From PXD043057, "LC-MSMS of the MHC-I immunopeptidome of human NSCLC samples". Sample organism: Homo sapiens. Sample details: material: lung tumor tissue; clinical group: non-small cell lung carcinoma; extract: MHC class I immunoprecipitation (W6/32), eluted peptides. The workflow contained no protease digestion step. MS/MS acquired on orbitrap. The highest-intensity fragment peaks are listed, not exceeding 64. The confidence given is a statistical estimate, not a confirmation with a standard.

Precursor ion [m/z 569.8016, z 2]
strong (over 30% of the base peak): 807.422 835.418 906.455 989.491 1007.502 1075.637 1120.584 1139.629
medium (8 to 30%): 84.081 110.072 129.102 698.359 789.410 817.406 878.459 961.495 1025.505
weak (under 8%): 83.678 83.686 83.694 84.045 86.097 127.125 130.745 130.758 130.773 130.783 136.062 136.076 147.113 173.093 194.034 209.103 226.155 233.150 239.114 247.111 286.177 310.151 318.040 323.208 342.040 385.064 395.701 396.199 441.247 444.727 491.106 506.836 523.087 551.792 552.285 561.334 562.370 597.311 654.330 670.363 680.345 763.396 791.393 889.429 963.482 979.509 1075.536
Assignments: 233.150: y2 +TL, 441.247: y4 +HA, 597.311: b5, 698.359: b6 +T, 835.418: b7 +H, 906.455: b8 +A, 1007.502: b9 +T, 286.177: y3-H2O, 680.345: b6-H2O, 817.406: b7-H2O, 889.429: b8-NH3, 444.727: b8-H2O^2, 989.491: b9-H2O, 670.363: a6, 807.422: a7, 878.459: a8, 979.509: a9, 173.093: int AT, 209.103: int HA, 239.114: int TH, 310.151: int THA, 84.045: imm(Q-NH3), 86.097: imm(L/I), 110.072: imm(H)
Leading candidate: NPRTQTHATL, 99%
Monoisotopic mass: 1137.5891 Da; Error: -0.4 ppm; Explained intensity: 61%; Organism: Homo sapiens; Order taken from the database: N1-Q5